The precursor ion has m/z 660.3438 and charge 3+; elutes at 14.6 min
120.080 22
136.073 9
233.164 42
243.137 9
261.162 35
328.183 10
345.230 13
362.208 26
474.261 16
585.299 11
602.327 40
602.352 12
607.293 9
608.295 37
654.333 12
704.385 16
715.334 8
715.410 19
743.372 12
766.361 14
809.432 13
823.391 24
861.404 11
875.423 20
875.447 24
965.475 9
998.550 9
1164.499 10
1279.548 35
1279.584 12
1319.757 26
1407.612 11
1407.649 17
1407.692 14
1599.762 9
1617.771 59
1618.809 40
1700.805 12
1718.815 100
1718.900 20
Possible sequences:
  FLTPLKDC(cam)EC(cam)LQELGR, probability 90%
Modified residues: carbamidomethylation on C8 and carbamidomethylation on C10 | Chemical formula: C85H139N23O27S2 | Theoretical neutral mass: 1977.9652 Da | Protein match: Ig-like domain-containing protein (A0A913I9R6) | Taxon: Strongyloides stercoralis | Precursor neutral mass: 1978.010 Da | Residues whose order the peaks leave open: F1-L2, P4-L5, C8-E9, L14-R16
Peak annotations:
* 120.080 = imm F
* 233.164 = a2
* 261.162 = b2
* 345.230 = y3
* 362.208 = b3
* 474.261 = y4
* 585.299 = y5-NH3
* 602.327 = y5
* 654.333 = prec-H2O^3
* 715.410 = y6
* 875.447 = y7
* 1164.499 = y9
* 1279.548 = y10
* 1407.649 = y11
* 1599.762 = y13-H2O
* 1617.771 = y13
* 1700.805 = y14-H2O
* 1718.815 = y14

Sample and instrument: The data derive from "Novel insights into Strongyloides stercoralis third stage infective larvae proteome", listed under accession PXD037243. The sample under study is from Strongyloides stercoralis. Conditions of this sample: material: infective third-stage larvae (iL3); time: 3 days agar plate culture; extract: RapiGest SF in TEAB lysate, tryptic digest. Cleavage enzyme: trypsin. Instrument | TripleTOF 5600.